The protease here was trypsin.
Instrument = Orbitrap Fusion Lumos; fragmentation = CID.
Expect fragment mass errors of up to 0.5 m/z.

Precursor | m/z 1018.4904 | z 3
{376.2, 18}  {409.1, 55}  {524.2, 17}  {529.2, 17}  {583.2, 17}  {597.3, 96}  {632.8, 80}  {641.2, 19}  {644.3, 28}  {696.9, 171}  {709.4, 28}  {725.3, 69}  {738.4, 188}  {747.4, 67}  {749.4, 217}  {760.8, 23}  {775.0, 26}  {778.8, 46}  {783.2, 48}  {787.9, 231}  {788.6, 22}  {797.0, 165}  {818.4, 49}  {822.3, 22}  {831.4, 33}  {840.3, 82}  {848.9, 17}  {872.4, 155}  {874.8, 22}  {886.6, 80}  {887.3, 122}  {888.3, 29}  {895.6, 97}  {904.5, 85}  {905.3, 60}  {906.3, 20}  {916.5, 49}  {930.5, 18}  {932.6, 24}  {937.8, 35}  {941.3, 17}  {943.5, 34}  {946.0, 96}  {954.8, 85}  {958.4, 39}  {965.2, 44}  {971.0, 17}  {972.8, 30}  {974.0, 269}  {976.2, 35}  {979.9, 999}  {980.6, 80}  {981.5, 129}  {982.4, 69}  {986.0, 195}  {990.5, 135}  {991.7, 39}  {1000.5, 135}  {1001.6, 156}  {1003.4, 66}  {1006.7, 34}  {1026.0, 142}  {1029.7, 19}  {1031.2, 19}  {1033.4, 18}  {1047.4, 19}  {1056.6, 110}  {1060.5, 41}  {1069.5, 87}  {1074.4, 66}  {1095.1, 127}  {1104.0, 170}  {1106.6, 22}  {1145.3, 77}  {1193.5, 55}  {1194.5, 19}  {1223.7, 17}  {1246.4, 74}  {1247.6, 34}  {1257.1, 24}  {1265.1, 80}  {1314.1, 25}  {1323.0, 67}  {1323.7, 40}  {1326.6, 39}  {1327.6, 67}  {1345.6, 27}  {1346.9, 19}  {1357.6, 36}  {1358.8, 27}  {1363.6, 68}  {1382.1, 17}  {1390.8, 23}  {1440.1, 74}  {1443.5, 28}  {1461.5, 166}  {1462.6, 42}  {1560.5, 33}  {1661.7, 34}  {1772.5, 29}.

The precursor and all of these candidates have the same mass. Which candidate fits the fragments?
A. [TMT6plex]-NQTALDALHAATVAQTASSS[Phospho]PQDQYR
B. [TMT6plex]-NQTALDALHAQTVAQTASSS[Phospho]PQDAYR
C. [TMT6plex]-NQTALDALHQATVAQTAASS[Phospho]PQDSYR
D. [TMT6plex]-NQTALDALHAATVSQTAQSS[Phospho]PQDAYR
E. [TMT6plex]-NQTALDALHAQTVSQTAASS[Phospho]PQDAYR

It's E: [TMT6plex]-NQTALDALHAQTVSQTAASS[Phospho]PQDAYR. Matched b and y ions per candidate: 14 for A, 29 for B, 21 for C, 20 for D and 34 for E.

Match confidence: firm
Ions assigned: 409.1 -> y3, 597.3 -> b9 2+, 632.8 -> b10 2+, 644.3 -> b4, 696.9 -> b11 2+, 747.4 -> b12 2+, 749.4 -> y6, 787.9 -> b13-H2O 2+, 797.0 -> b13 2+, 818.4 -> y7-H3PO4, 840.3 -> b14 2+, 872.4 -> b6, 895.6 -> y16 2+ or b15-H2O 2+, 904.5 -> b15 2+, 916.5 -> y7, 943.5 -> b7, 946.0 -> b16-H2O 2+, 954.8 -> b16 2+, 981.5 -> b17-H2O 2+, 986.0 -> precursor-H3PO4 3+, 990.5 -> b17 2+ or y18-H2O 2+, 1003.4 -> y8, 1026.0 -> b18 2+, 1047.4 -> y10-H3PO4, 1056.6 -> b8, 1069.5 -> b19 2+, 1074.4 -> y9, 1104.0 -> b20-H3PO4 2+, 1145.3 -> y10, 1246.4 -> y11, 1357.6 -> y12-NH3, 1363.6 -> y13-H3PO4, 1440.1 -> b25 2+, 1461.5 -> y13, 1462.6 -> y13 isotope, 1560.5 -> y14, 1661.7 -> y15